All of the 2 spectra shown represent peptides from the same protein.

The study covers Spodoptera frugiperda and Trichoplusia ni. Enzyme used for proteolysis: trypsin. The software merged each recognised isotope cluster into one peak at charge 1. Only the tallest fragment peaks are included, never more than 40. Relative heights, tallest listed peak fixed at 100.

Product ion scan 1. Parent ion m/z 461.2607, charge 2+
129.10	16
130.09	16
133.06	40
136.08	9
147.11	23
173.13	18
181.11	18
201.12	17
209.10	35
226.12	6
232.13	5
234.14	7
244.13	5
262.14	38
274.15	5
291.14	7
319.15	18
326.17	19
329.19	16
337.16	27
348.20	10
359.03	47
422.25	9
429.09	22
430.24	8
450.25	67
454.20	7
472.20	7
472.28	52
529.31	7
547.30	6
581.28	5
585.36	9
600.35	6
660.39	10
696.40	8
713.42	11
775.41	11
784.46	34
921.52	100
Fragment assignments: 147.11 y1 +K; 262.14 y2 +D; 472.28 y4 +PL; 585.36 y5 +L; 713.42 y6 +Q; 784.46 y7 +A; 209.10 b2 +HA; 337.16 b3 +Q; 450.25 b4 +L; 547.30 b5 +P; 274.15 b5²⁺; 660.39 b6 +L; 775.41 b7 +D; 129.10 y1-H2O; 130.09 y1-NH3; 244.13 y2-H2O; 696.40 y6-NH3; 319.15 b3-H2O; 181.11 a2; 422.25 a4; 921.52 precursor; 326.17 internal-PLD
Candidates, best first:
1. HAQLPLDK (prob. 99%)

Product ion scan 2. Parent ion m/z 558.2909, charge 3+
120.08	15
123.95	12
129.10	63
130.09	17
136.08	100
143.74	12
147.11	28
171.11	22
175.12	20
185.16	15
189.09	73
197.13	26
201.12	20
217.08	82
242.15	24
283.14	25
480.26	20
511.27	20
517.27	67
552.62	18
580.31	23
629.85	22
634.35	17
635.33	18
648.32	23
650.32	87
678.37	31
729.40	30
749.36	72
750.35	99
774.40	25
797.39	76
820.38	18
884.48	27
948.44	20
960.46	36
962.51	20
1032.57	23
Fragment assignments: 147.11 y1 +K; 634.35 y6; 884.48 y8 +HI; 580.31 y10²⁺ +QF; 629.85 y11²⁺ +V; 678.37 y12²⁺ +P; 217.08 b2 +SE; 129.10 y1-H2O; 130.09 y1-NH3; 189.09 a2; 552.62 precursor-NH3³⁺; 120.08 imm. F
Candidates, best first:
1. SETPVQFHITSLGEK (prob. 99%)

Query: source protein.
tRNA (guanine(9)-N(1))-methyltransferase (LOC113504605, A0A7E5WR24, Trichoplusia ni).

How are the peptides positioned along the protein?
SETPVQFHITSLGEK (146-160), HAQLPLDK (238-245).

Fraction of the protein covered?
Sequence coverage is 7% (23 of 309 residues).